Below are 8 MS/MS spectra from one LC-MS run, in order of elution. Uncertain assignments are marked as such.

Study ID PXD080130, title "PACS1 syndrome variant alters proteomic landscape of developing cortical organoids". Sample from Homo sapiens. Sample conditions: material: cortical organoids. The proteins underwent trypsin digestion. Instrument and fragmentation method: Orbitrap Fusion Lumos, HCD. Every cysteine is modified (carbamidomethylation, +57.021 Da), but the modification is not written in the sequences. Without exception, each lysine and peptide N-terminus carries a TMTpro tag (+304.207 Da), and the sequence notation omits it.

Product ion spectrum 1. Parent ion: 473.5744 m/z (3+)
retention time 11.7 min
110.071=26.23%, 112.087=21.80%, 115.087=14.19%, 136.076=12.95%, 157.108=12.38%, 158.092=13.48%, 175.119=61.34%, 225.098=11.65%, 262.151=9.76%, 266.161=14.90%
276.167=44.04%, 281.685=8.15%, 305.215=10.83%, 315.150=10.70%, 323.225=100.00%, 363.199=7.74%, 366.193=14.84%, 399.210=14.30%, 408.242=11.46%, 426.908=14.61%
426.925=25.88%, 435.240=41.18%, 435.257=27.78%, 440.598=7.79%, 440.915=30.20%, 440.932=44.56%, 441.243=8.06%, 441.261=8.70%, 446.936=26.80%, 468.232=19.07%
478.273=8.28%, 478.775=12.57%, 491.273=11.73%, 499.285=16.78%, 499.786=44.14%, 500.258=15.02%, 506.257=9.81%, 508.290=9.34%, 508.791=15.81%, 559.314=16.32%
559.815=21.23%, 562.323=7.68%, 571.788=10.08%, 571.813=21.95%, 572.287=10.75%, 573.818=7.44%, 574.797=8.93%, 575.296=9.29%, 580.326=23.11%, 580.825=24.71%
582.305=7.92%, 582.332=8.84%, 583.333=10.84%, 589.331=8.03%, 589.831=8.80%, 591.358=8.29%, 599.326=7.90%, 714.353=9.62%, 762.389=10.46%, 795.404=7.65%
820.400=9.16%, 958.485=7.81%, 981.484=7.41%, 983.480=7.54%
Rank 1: RES(+79.97)RTETR (95%)
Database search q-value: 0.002; Taxon: Homo sapiens; Measured neutral mass: 1417.701 Da; Order not shown by the fragments: R1-R4, T5-E6
Annotated peaks:
110.071=26.23% "unknown", 112.087=21.80% "imm R-NH3", 115.087=14.19% "unknown", 136.076=12.95% "unknown", 157.108=12.38% "y1-H2O", 158.092=13.48% "y1-NH3", 175.119=61.34% "y1", 225.098=11.65% "unknown", 262.151=9.76% "unknown", 266.161=14.90% "unknown"
276.167=44.04% "y2", 281.685=8.15% "unknown", 305.215=10.83% "cleaved tag", 315.150=10.70% "unknown", 323.225=100.00% "unknown", 363.199=7.74% "unknown", 366.193=14.84% "y6-H3PO4^2+", 399.210=14.30% "unknown", 408.242=11.46% "b4-H3PO4^2+", 426.908=14.61% "unknown"
426.925=25.88% "unknown", 435.240=41.18% "unknown", 435.257=27.78% "unknown", 440.598=7.79% "unknown", 440.915=30.20% "precursor-H3PO4^3+", 440.932=44.56% "unknown", 441.243=8.06% "unknown", 441.261=8.70% "unknown", 446.936=26.80% "unknown", 468.232=19.07% "unknown"
478.273=8.28% "unknown", 478.775=12.57% "unknown", 491.273=11.73% "unknown", 499.285=16.78% "unknown", 499.786=44.14% "unknown", 500.258=15.02% "unknown", 506.257=9.81% "y4", 508.290=9.34% "unknown", 508.791=15.81% "unknown", 559.314=16.32% "unknown"
559.815=21.23% "unknown", 562.323=7.68% "unknown", 571.788=10.08% "unknown", 571.813=21.95% "unknown", 572.287=10.75% "b6^2+", 573.818=7.44% "b7-H3PO4^2+", 574.797=8.93% "unknown", 575.296=9.29% "unknown", 580.326=23.11% "unknown", 580.825=24.71% "unknown"
582.305=7.92% "unknown", 582.332=8.84% "unknown", 583.333=10.84% "unknown", 589.331=8.03% "unknown", 589.831=8.80% "unknown", 591.358=8.29% "unknown", 599.326=7.90% "unknown", 714.353=9.62% "unknown", 762.389=10.46% "unknown", 795.404=7.65% "unknown"
820.400=9.16% "unknown", 958.485=7.81% "unknown", 981.484=7.41% "unknown", 983.480=7.54% "unknown"

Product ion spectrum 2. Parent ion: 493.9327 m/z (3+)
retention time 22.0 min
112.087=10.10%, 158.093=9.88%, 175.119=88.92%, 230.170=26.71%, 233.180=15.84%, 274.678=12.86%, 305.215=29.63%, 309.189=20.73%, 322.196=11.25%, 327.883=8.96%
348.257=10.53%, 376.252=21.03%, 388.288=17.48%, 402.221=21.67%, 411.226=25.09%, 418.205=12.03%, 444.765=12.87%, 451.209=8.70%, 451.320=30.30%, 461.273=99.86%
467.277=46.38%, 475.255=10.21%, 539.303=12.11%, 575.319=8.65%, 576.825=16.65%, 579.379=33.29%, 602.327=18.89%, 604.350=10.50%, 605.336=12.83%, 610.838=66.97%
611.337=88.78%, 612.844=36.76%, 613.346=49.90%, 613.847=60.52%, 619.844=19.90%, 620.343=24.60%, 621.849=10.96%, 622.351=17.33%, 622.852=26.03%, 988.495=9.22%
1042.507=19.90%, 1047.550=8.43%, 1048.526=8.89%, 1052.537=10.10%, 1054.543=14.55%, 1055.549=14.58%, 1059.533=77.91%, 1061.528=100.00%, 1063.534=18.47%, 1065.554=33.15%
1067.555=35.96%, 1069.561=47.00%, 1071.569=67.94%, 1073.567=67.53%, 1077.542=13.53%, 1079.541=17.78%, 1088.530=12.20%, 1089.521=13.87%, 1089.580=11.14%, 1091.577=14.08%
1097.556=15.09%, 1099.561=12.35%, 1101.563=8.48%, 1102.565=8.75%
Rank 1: SRS(+79.97)ADGAK (80%); alternatively S(+79.97)RSADGAK (5%)
Taxon: Homo sapiens; Measured neutral mass: 1478.776 Da
Annotated peaks (best match):
112.087=10.10% "imm R-NH3", 158.093=9.88% "unknown", 175.119=88.92% "unknown", 230.170=26.71% "unknown", 233.180=15.84% "unknown", 274.678=12.86% "b2^2+", 305.215=29.63% "cleaved tag", 309.189=20.73% "b3-H3PO4^2+", 322.196=11.25% "unknown", 327.883=8.96% "unknown"
348.257=10.53% "unknown", 376.252=21.03% "unknown", 388.288=17.48% "unknown", 402.221=21.67% "b5-H3PO4^2+", 411.226=25.09% "unknown", 418.205=12.03% "unknown", 444.765=12.87% "unknown", 451.209=8.70% "b5^2+", 451.320=30.30% "y1", 461.273=99.86% "precursor-H3PO4^3+"
467.277=46.38% "unknown", 475.255=10.21% "unknown", 539.303=12.11% "unknown", 575.319=8.65% "unknown", 576.825=16.65% "unknown", 579.379=33.29% "y3", 602.327=18.89% "unknown", 604.350=10.50% "unknown", 605.336=12.83% "unknown", 610.838=66.97% "unknown"
611.337=88.78% "unknown", 612.844=36.76% "unknown", 613.346=49.90% "unknown", 613.847=60.52% "unknown", 619.844=19.90% "unknown", 620.343=24.60% "unknown", 621.849=10.96% "unknown", 622.351=17.33% "unknown", 622.852=26.03% "unknown", 988.495=9.22% "unknown"
1042.507=19.90% "unknown", 1047.550=8.43% "unknown", 1048.526=8.89% "unknown", 1052.537=10.10% "unknown", 1054.543=14.55% "unknown", 1055.549=14.58% "unknown", 1059.533=77.91% "unknown", 1061.528=100.00% "unknown", 1063.534=18.47% "unknown", 1065.554=33.15% "unknown"
1067.555=35.96% "unknown", 1069.561=47.00% "unknown", 1071.569=67.94% "unknown", 1073.567=67.53% "unknown", 1077.542=13.53% "unknown", 1079.541=17.78% "unknown", 1088.530=12.20% "unknown", 1089.521=13.87% "unknown", 1089.580=11.14% "unknown", 1091.577=14.08% "unknown"
1097.556=15.09% "unknown", 1099.561=12.35% "unknown", 1101.563=8.48% "unknown", 1102.565=8.75% "unknown"

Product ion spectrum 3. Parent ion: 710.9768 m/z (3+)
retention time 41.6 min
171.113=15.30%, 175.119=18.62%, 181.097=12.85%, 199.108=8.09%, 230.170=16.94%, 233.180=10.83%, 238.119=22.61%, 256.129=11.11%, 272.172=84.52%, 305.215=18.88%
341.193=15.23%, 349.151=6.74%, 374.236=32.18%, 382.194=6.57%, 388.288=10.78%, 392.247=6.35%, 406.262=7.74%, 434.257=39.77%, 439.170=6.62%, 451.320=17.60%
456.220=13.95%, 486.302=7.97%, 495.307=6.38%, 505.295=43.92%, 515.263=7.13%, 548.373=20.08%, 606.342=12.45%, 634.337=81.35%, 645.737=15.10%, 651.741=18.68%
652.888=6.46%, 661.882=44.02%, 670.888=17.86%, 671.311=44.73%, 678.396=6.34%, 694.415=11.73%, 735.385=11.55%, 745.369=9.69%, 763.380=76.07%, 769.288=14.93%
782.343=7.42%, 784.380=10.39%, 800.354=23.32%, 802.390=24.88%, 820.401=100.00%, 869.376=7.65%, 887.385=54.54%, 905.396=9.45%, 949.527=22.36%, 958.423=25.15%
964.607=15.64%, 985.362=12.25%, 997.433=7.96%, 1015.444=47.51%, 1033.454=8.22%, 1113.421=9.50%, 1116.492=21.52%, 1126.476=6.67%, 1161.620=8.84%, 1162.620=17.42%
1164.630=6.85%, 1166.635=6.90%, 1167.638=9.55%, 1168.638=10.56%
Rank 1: EAEEGPTGASESQDS(+79.97)PR (99%)
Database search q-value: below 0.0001; Taxon: Homo sapiens; Measured neutral mass: 2129.909 Da; Order not shown by the fragments: P6-T7, G8-A9, S10-E11, S12-D14
Annotated peaks:
171.113=15.30% "int. PT-CO", 175.119=18.62% "y1", 181.097=12.85% "int. PT-H2O", 199.108=8.09% "int. PT", 230.170=16.94% "unknown", 233.180=10.83% "unknown", 238.119=22.61% "int. GPT-H2O", 256.129=11.11% "int. GPT", 272.172=84.52% "y2", 305.215=18.88% "cleaved tag"
341.193=15.23% "y3-H3PO4", 349.151=6.74% "unknown", 374.236=32.18% "unknown", 382.194=6.57% "unknown", 388.288=10.78% "unknown", 392.247=6.35% "unknown", 406.262=7.74% "a1", 434.257=39.77% "b1", 439.170=6.62% "y3", 451.320=17.60% "unknown"
456.220=13.95% "y4-H3PO4", 486.302=7.97% "unknown", 495.307=6.38% "unknown", 505.295=43.92% "b2", 515.263=7.13% "unknown", 548.373=20.08% "unknown", 606.342=12.45% "a3", 634.337=81.35% "b3", 645.737=15.10% "unknown", 651.741=18.68% "unknown"
652.888=6.46% "unknown", 661.882=44.02% "unknown", 670.888=17.86% "unknown", 671.311=44.73% "y6-H3PO4", 678.396=6.34% "unknown", 694.415=11.73% "unknown", 735.385=11.55% "a4", 745.369=9.69% "b4-H2O", 763.380=76.07% "b4", 769.288=14.93% "y6"
782.343=7.42% "unknown", 784.380=10.39% "unknown", 800.354=23.32% "y7-H3PO4", 802.390=24.88% "b5-H2O", 820.401=100.00% "b5", 869.376=7.65% "unknown", 887.385=54.54% "y8-H3PO4", 905.396=9.45% "unknown", 949.527=22.36% "unknown", 958.423=25.15% "y9-H3PO4"
964.607=15.64% "unknown", 985.362=12.25% "y8", 997.433=7.96% "unknown", 1015.444=47.51% "y10-H3PO4", 1033.454=8.22% "unknown", 1113.421=9.50% "y10", 1116.492=21.52% "y11-H3PO4", 1126.476=6.67% "unknown", 1161.620=8.84% "unknown", 1162.620=17.42% "unknown"
1164.630=6.85% "unknown", 1166.635=6.90% "unknown", 1167.638=9.55% "unknown", 1168.638=10.56% "unknown"

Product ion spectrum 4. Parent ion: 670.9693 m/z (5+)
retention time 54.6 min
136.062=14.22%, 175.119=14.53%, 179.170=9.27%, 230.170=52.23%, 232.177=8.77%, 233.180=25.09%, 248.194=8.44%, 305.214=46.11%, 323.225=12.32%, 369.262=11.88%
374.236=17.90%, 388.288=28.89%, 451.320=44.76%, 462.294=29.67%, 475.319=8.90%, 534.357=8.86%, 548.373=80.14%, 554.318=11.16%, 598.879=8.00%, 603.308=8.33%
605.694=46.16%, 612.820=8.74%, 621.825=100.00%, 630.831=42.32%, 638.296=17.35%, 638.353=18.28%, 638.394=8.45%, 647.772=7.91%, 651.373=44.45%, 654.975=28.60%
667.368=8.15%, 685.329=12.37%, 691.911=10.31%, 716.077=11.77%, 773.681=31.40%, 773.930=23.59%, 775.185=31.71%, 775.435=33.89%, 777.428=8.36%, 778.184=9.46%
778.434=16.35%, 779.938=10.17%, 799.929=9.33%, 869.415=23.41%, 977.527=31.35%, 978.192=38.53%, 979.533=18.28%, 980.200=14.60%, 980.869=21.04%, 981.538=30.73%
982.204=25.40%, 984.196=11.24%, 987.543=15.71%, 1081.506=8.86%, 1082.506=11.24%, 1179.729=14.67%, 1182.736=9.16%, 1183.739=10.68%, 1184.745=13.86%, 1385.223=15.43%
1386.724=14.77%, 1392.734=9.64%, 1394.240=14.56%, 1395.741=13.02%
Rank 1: KADS(+79.97)DSEDKGEESKPK (98%)
Taxon: Homo sapiens; Measured neutral mass: 3349.810 Da; Order not shown by the fragments: A2-D3, S4-D5, S6-K9, G10-E11, S13-K14
Annotated peaks:
136.062=14.22% "unknown", 175.119=14.53% "unknown", 179.170=9.27% "unknown", 230.170=52.23% "unknown", 232.177=8.77% "unknown", 233.180=25.09% "unknown", 248.194=8.44% "unknown", 305.214=46.11% "cleaved tag", 323.225=12.32% "unknown", 369.262=11.88% "b1^2+"
374.236=17.90% "unknown", 388.288=28.89% "unknown", 451.320=44.76% "y1", 462.294=29.67% "b3^2+", 475.319=8.90% "unknown", 534.357=8.86% "y4^2+", 548.373=80.14% "y2", 554.318=11.16% "b5-H3PO4^2+", 598.879=8.00% "y5^2+", 603.308=8.33% "b5^2+"
605.694=46.16% "unknown", 612.820=8.74% "unknown", 621.825=100.00% "unknown", 630.831=42.32% "unknown", 638.296=17.35% "unknown", 638.353=18.28% "unknown", 638.394=8.45% "unknown", 647.772=7.91% "unknown", 651.373=44.45% "precursor-H3PO4^5+", 654.975=28.60% "unknown"
667.368=8.15% "precursor-H2O^5+", 685.329=12.37% "unknown", 691.911=10.31% "y7^2+", 716.077=11.77% "y11^3+", 773.681=31.40% "unknown", 773.930=23.59% "unknown", 775.185=31.71% "unknown", 775.435=33.89% "unknown", 777.428=8.36% "unknown", 778.184=9.46% "unknown"
778.434=16.35% "unknown", 779.938=10.17% "unknown", 799.929=9.33% "unknown", 869.415=23.41% "unknown", 977.527=31.35% "unknown", 978.192=38.53% "unknown", 979.533=18.28% "unknown", 980.200=14.60% "unknown", 980.869=21.04% "unknown", 981.538=30.73% "unknown"
982.204=25.40% "unknown", 984.196=11.24% "unknown", 987.543=15.71% "unknown", 1081.506=8.86% "unknown", 1082.506=11.24% "unknown", 1179.729=14.67% "y5-NH3", 1182.736=9.16% "unknown", 1183.739=10.68% "unknown", 1184.745=13.86% "unknown", 1385.223=15.43% "unknown"
1386.724=14.77% "unknown", 1392.734=9.64% "unknown", 1394.240=14.56% "unknown", 1395.741=13.02% "unknown"

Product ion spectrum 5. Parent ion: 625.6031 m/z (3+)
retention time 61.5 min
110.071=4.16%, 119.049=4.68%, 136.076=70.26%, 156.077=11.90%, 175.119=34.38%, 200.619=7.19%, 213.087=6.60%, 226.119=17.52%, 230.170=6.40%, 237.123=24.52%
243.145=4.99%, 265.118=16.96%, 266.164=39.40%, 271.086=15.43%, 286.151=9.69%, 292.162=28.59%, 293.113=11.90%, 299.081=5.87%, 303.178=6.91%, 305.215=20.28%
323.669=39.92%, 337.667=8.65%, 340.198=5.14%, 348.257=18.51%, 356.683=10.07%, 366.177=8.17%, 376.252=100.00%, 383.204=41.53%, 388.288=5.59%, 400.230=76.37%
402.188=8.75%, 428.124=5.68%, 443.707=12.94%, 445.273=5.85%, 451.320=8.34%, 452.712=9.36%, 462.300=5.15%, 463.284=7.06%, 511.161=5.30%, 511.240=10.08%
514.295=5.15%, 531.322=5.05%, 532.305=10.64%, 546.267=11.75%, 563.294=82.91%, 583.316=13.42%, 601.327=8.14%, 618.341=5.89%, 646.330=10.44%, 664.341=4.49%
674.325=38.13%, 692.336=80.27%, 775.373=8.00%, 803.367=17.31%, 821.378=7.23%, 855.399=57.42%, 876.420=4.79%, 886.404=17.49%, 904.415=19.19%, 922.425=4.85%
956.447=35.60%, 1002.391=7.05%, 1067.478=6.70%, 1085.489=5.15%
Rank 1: ASS(+79.97)CETYEYPQR (95%)
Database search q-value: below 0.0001; Taxon: Homo sapiens; Measured neutral mass: 1873.787 Da; Order not shown by the fragments: S3-C4
Annotated peaks:
110.071=4.16% "unknown", 119.049=4.68% "unknown", 136.076=70.26% "imm Y", 156.077=11.90% "unknown", 175.119=34.38% "y1", 200.619=7.19% "y3^2+", 213.087=6.60% "unknown", 226.119=17.52% "int. PQ", 230.170=6.40% "unknown", 237.123=24.52% "int. TY-CO"
243.145=4.99% "unknown", 265.118=16.96% "int. TY", 266.164=39.40% "unknown", 271.086=15.43% "unknown", 286.151=9.69% "y2-NH3", 292.162=28.59% "unknown", 293.113=11.90% "int. YE", 299.081=5.87% "unknown", 303.178=6.91% "y2", 305.215=20.28% "cleaved tag"
323.669=39.92% "unknown", 337.667=8.65% "y5-H2O^2+", 340.198=5.14% "unknown", 348.257=18.51% "a1", 356.683=10.07% "unknown", 366.177=8.17% "unknown", 376.252=100.00% "b1", 383.204=41.53% "y3-NH3", 388.288=5.59% "unknown", 400.230=76.37% "y3"
402.188=8.75% "unknown", 428.124=5.68% "unknown", 443.707=12.94% "unknown", 445.273=5.85% "b2-H2O", 451.320=8.34% "unknown", 452.712=9.36% "unknown", 462.300=5.15% "unknown", 463.284=7.06% "b2", 511.161=5.30% "unknown", 511.240=10.08% "unknown"
514.295=5.15% "unknown", 531.322=5.05% "unknown", 532.305=10.64% "b3-H3PO4", 546.267=11.75% "y4-NH3", 563.294=82.91% "y4", 583.316=13.42% "unknown", 601.327=8.14% "unknown", 618.341=5.89% "unknown", 646.330=10.44% "unknown", 664.341=4.49% "unknown"
674.325=38.13% "y5-H2O", 692.336=80.27% "y5", 775.373=8.00% "unknown", 803.367=17.31% "unknown", 821.378=7.23% "b5-H3PO4", 855.399=57.42% "y6", 876.420=4.79% "unknown", 886.404=17.49% "unknown", 904.415=19.19% "unknown", 922.425=4.85% "b6-H3PO4"
956.447=35.60% "y7", 1002.391=7.05% "b6-H2O", 1067.478=6.70% "y8-H2O", 1085.489=5.15% "y8"

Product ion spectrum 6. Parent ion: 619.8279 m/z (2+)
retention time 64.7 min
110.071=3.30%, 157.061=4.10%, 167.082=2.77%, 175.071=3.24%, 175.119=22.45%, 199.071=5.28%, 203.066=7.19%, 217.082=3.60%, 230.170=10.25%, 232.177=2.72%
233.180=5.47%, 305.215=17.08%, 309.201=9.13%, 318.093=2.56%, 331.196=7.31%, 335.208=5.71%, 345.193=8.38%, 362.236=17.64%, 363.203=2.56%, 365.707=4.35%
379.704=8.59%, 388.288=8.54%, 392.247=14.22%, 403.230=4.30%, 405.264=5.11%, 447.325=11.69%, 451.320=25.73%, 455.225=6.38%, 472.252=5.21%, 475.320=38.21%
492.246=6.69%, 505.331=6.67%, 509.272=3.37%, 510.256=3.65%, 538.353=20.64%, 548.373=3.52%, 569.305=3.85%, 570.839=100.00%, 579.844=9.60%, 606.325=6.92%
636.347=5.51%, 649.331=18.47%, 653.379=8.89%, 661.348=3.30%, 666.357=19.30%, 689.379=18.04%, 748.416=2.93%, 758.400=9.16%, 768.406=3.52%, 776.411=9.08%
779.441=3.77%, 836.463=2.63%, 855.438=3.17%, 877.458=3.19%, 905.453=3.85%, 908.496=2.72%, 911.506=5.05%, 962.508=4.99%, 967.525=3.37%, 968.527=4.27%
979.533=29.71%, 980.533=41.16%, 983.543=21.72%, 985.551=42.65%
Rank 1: GLPPS(+79.97)VER (99%)
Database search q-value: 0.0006; Taxon: Homo sapiens; Measured neutral mass: 1237.641 Da; Order not shown by the fragments: P3-S5, V6-E7
Annotated peaks:
110.071=3.30% "unknown", 157.061=4.10% "unknown", 167.082=2.77% "unknown", 175.071=3.24% "unknown", 175.119=22.45% "y1", 199.071=5.28% "unknown", 203.066=7.19% "unknown", 217.082=3.60% "unknown", 230.170=10.25% "unknown", 232.177=2.72% "unknown"
233.180=5.47% "unknown", 305.215=17.08% "cleaved tag", 309.201=9.13% "unknown", 318.093=2.56% "unknown", 331.196=7.31% "unknown", 335.208=5.71% "unknown", 345.193=8.38% "unknown", 362.236=17.64% "b1", 363.203=2.56% "unknown", 365.707=4.35% "unknown"
379.704=8.59% "unknown", 388.288=8.54% "unknown", 392.247=14.22% "unknown", 403.230=4.30% "y3", 405.264=5.11% "unknown", 447.325=11.69% "a2", 451.320=25.73% "unknown", 455.225=6.38% "unknown", 472.252=5.21% "y4-H3PO4", 475.320=38.21% "b2"
492.246=6.69% "unknown", 505.331=6.67% "unknown", 509.272=3.37% "unknown", 510.256=3.65% "unknown", 538.353=20.64% "unknown", 548.373=3.52% "unknown", 569.305=3.85% "y5-H3PO4", 570.839=100.00% "precursor-H3PO4^2+", 579.844=9.60% "unknown", 606.325=6.92% "unknown"
636.347=5.51% "unknown", 649.331=18.47% "unknown", 653.379=8.89% "unknown", 661.348=3.30% "unknown", 666.357=19.30% "y6-H3PO4", 689.379=18.04% "unknown", 748.416=2.93% "unknown", 758.400=9.16% "unknown", 768.406=3.52% "unknown", 776.411=9.08% "unknown"
779.441=3.77% "y7-H3PO4", 836.463=2.63% "unknown", 855.438=3.17% "unknown", 877.458=3.19% "unknown", 905.453=3.85% "unknown", 908.496=2.72% "unknown", 911.506=5.05% "unknown", 962.508=4.99% "unknown", 967.525=3.37% "unknown", 968.527=4.27% "unknown"
979.533=29.71% "unknown", 980.533=41.16% "unknown", 983.543=21.72% "unknown", 985.551=42.65% "unknown"

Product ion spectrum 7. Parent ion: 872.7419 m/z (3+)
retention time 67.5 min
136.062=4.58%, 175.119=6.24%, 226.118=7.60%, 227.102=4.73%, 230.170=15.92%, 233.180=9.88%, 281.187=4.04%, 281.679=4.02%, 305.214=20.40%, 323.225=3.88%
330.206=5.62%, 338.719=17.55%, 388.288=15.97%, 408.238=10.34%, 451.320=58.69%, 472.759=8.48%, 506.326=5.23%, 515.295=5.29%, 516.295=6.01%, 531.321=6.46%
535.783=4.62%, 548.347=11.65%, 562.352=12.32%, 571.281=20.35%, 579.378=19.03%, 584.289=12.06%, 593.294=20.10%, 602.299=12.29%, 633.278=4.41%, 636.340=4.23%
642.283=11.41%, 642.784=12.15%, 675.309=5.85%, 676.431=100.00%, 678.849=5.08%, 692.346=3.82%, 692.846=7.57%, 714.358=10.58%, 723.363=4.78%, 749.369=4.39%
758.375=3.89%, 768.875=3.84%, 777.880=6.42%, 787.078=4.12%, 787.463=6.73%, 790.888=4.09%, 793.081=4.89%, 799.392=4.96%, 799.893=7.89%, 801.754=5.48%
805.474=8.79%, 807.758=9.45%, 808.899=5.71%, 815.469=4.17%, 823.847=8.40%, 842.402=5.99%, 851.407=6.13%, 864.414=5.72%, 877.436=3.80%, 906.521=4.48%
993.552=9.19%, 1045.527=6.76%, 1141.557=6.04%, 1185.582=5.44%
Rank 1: SRPTS(+79.97)EGSDIES(+79.97)TEPQK (40%); alternatively SRPTS(+79.97)EGS(+79.97)DIESTEPQK (35%); alternatively SRPT(+79.97)SEGSDIES(+79.97)TEPQK (10%); alternatively SRPT(+79.97)SEGS(+79.97)DIESTEPQK (10%)
Taxon: Homo sapiens; Measured neutral mass: 2615.204 Da
Annotated peaks (best match):
136.062=4.58% "unknown", 175.119=6.24% "unknown", 226.118=7.60% "int. PQ", 227.102=4.73% "int. EP", 230.170=15.92% "unknown", 233.180=9.88% "unknown", 281.187=4.04% "unknown", 281.679=4.02% "y2-NH3^2+", 305.214=20.40% "cleaved tag", 323.225=3.88% "unknown"
330.206=5.62% "y3-NH3^2+", 338.719=17.55% "y3^2+", 388.288=15.97% "unknown", 408.238=10.34% "b5-H3PO4^2+", 451.320=58.69% "y1", 472.759=8.48% "b6-H3PO4^2+", 506.326=5.23% "unknown", 515.295=5.29% "unknown", 516.295=6.01% "unknown", 531.321=6.46% "b2-NH3"
535.783=4.62% "unknown", 548.347=11.65% "b2", 562.352=12.32% "y2-NH3", 571.281=20.35% "unknown", 579.378=19.03% "y2", 584.289=12.06% "unknown", 593.294=20.10% "unknown", 602.299=12.29% "b9-H3PO4^2+", 633.278=4.41% "unknown", 636.340=4.23% "unknown"
642.283=11.41% "b9-H2O^2+", 642.784=12.15% "b9-H2O^2+ iso1", 675.309=5.85% "unknown", 676.431=100.00% "y3", 678.849=5.08% "unknown", 692.346=3.82% "unknown", 692.846=7.57% "unknown", 714.358=10.58% "unknown", 723.363=4.78% "b11-H3PO4^2+", 749.369=4.39% "unknown"
758.375=3.89% "unknown", 768.875=3.84% "unknown", 777.880=6.42% "unknown", 787.078=4.12% "unknown", 787.463=6.73% "y4-H2O", 790.888=4.09% "unknown", 793.081=4.89% "unknown", 799.392=4.96% "unknown", 799.893=7.89% "unknown", 801.754=5.48% "unknown"
805.474=8.79% "y4", 807.758=9.45% "unknown", 808.899=5.71% "unknown", 815.469=4.17% "b5-H3PO4", 823.847=8.40% "unknown", 842.402=5.99% "unknown", 851.407=6.13% "unknown", 864.414=5.72% "unknown", 877.436=3.80% "unknown", 906.521=4.48% "y5"
993.552=9.19% "unknown", 1045.527=6.76% "unknown", 1141.557=6.04% "unknown", 1185.582=5.44% "unknown"

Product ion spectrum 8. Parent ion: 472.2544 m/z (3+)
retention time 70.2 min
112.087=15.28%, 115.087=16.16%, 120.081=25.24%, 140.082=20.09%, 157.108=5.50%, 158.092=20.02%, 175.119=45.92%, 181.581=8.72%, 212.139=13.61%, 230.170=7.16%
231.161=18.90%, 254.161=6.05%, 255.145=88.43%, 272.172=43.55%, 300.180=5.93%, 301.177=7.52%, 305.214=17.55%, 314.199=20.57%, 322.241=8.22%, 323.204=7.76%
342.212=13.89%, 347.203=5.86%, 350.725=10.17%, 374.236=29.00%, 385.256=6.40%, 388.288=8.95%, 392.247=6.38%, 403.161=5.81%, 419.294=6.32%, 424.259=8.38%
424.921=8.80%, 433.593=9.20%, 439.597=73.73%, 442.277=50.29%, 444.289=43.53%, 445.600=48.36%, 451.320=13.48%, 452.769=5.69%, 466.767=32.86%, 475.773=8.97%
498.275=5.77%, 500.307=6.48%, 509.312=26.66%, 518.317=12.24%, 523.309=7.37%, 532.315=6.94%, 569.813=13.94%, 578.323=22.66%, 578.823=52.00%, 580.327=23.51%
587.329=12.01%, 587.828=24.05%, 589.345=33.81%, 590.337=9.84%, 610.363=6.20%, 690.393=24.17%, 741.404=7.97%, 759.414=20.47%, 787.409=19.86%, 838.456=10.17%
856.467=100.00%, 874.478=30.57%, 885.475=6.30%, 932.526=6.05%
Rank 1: RPS(+79.97)TFGIPR (98%)
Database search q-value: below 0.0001; Taxon: Homo sapiens; Measured neutral mass: 1413.741 Da; Order not shown by the fragments: P2-S3
Annotated peaks:
112.087=15.28% "imm R-NH3", 115.087=16.16% "unknown", 120.081=25.24% "imm F", 140.082=20.09% "unknown", 157.108=5.50% "y1-H2O", 158.092=20.02% "y1-NH3", 175.119=45.92% "y1", 181.581=8.72% "unknown", 212.139=13.61% "unknown", 230.170=7.16% "unknown"
231.161=18.90% "b1^2+", 254.161=6.05% "y2-H2O", 255.145=88.43% "y2-NH3", 272.172=43.55% "y2", 300.180=5.93% "unknown", 301.177=7.52% "unknown", 305.214=17.55% "cleaved tag", 314.199=20.57% "b3-H3PO4^2+", 322.241=8.22% "unknown", 323.204=7.76% "unknown"
342.212=13.89% "unknown", 347.203=5.86% "unknown", 350.725=10.17% "unknown", 374.236=29.00% "unknown", 385.256=6.40% "y3", 388.288=8.95% "unknown", 392.247=6.38% "unknown", 403.161=5.81% "unknown", 419.294=6.32% "unknown", 424.259=8.38% "unknown"
424.921=8.80% "unknown", 433.593=9.20% "unknown", 439.597=73.73% "precursor-H3PO4^3+", 442.277=50.29% "y4", 444.289=43.53% "unknown", 445.600=48.36% "unknown", 451.320=13.48% "unknown", 452.769=5.69% "unknown", 466.767=32.86% "b6-H3PO4^2+", 475.773=8.97% "unknown"
498.275=5.77% "unknown", 500.307=6.48% "unknown", 509.312=26.66% "unknown", 518.317=12.24% "unknown", 523.309=7.37% "b7-H3PO4^2+", 532.315=6.94% "unknown", 569.813=13.94% "unknown", 578.323=22.66% "unknown", 578.823=52.00% "unknown", 580.327=23.51% "unknown"
587.329=12.01% "unknown", 587.828=24.05% "unknown", 589.345=33.81% "y5", 590.337=9.84% "unknown", 610.363=6.20% "unknown", 690.393=24.17% "y6", 741.404=7.97% "unknown", 759.414=20.47% "y7-H3PO4", 787.409=19.86% "unknown", 838.456=10.17% "unknown"
856.467=100.00% "y8-H3PO4", 874.478=30.57% "unknown", 885.475=6.30% "unknown", 932.526=6.05% "b6-H3PO4"